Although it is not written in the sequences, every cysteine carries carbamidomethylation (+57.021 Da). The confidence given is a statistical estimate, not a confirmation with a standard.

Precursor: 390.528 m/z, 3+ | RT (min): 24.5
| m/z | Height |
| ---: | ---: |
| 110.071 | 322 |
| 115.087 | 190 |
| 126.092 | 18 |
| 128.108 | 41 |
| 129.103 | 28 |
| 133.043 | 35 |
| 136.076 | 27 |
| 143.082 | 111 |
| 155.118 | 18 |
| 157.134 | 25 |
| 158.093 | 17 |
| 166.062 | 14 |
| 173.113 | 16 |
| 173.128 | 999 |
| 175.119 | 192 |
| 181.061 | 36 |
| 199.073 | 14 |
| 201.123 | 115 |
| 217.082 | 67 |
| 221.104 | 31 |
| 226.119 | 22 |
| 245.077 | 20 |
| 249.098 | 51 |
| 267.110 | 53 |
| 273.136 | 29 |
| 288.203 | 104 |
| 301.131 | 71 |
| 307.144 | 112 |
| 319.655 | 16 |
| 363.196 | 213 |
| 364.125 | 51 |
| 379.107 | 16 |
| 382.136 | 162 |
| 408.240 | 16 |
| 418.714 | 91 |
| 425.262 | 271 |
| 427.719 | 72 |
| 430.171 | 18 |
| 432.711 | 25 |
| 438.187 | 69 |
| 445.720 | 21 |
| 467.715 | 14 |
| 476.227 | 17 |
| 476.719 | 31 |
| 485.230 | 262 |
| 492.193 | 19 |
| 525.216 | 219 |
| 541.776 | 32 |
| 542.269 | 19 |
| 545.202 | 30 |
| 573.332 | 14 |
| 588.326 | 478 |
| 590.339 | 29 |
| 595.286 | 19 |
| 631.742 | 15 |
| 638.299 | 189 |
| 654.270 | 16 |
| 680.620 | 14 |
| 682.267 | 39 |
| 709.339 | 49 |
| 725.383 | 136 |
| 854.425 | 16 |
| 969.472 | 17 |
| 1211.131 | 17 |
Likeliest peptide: SLDEHYHIR - very high, 99%
Modified residues: none
Chemical formula: C51H76N16O16
Share of listed intensity explained: 73%
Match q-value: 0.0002
Neutral mass: 1168.562 Da
Order not shown by the fragments: none
Peak annotations: imm. H at 110.071 | imm. Y at 136.076 | y1-NH3 at 158.093 | a2 at 173.128 | y1 at 175.119 | b2 at 201.123 | DE-CO internal at 217.082 | DE internal at 245.077 | EH-H2O internal at 249.098 | EH internal at 267.110 | HY-CO internal at 273.136 | y2 at 288.203 | HY internal at 301.131 | y5(2+) at 363.196 | DEH-H2O internal at 364.125 | DEH internal at 382.136 | y3-NH3 at 408.240 | y6-H2O(2+) at 418.714 | y3 at 425.262 | y6(2+) at 427.719 | EHY internal at 430.171 | HYH internal at 438.187 | y7-H2O(2+) at 476.227 | y7-NH3(2+) at 476.719 | y7(2+) at 485.230 | y8(2+) at 541.776 | DEHY internal at 545.202 | y4 at 588.326 | y5 at 725.383 | y6 at 854.425

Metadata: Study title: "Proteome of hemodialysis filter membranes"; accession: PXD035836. Sample origin: Homo sapiens. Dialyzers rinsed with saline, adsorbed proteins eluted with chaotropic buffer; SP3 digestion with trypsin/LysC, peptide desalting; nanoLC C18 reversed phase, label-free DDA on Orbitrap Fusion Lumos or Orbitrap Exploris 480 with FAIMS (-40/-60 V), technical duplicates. Sample conditions: material: hemodialysis membrane eluate; clinical group: end stage renal disease; treatment: hemodialysis; extract: chaotropic buffer elution; time: day 5; method: Orbitrap Exploris 480 with FAIMS. The protease used was trypsin. Fragmentation mode: HCD.